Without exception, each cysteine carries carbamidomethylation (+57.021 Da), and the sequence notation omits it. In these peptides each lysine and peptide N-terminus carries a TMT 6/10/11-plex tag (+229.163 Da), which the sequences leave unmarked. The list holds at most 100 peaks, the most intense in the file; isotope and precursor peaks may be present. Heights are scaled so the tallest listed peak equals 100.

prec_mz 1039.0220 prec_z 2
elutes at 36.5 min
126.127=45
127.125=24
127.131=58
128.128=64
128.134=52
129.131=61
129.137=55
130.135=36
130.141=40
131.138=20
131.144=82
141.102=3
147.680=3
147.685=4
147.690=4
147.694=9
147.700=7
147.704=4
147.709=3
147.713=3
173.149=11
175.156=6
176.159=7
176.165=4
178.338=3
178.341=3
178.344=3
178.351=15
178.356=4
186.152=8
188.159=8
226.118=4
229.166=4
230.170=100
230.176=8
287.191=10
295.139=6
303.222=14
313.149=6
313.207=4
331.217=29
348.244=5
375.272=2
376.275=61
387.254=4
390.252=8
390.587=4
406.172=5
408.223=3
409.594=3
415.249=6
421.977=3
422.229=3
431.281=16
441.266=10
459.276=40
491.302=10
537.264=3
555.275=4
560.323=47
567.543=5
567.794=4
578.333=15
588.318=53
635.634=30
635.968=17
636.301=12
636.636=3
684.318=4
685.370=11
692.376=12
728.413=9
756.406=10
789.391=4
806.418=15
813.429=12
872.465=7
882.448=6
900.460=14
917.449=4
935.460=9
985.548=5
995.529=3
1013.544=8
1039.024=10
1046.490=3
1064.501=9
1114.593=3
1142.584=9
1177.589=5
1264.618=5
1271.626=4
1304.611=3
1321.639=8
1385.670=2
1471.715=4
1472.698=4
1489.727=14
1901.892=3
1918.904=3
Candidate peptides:
1. TQEPAGSLEENNSDK - 99%
Modified residues: only the fixed ones; Monoisotopic mass: 2076.0377 Da; Precursor error: -4.0 ppm; Matched intensity: 81%; Bond coverage: 14 of 14; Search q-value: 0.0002; Source protein: Cyclin-dependent kinase 12 (CDK12, Q9NYV4); Location: 1220-1234; Neutral mass: 2076.029 Da; Stretches of unproven order: none
Annotation:
376.275,y1
491.302,y2
578.333,y3
692.376,y4
806.418,y5
935.460,y6
1064.501,y7
1177.589,y8
1264.618,y9
1321.639,y10
1489.727,y12
331.217,b1
459.276,b2
588.318,b3
685.370,b4
756.406,b5
813.429,b6
900.460,b7
1013.544,b8
1142.584,b9
1271.626,b10
1385.670,b11
789.391,y5-NH3
917.449,y6-H2O
1046.490,y7-H2O
1304.611,y10-NH3
1471.715,y12-H2O
1472.698,y12-NH3
441.266,b2-H2O
882.448,b7-H2O
995.529,b8-H2O
303.222,a1
431.281,a2
560.323,a3
728.413,a5
872.465,a7
985.548,a8
1114.593,a9
1039.024,p^2
226.118,PAG internal
313.149,PAGS internal
555.275,PAGSLE internal
230.170,cleaved tag
126.127,tag reporter
127.125,tag reporter
127.131,tag reporter
128.128,tag reporter
128.134,tag reporter
129.131,tag reporter
129.137,tag reporter
130.135,tag reporter
130.141,tag reporter
131.138,tag reporter
131.144,tag reporter

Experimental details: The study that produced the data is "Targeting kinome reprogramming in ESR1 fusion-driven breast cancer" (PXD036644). Species listed for the study: Homo sapiens and Mus musculus. The enzyme used for digestion was trypsin. Instrument = LTQ Orbitrap; fragmentation = HCD.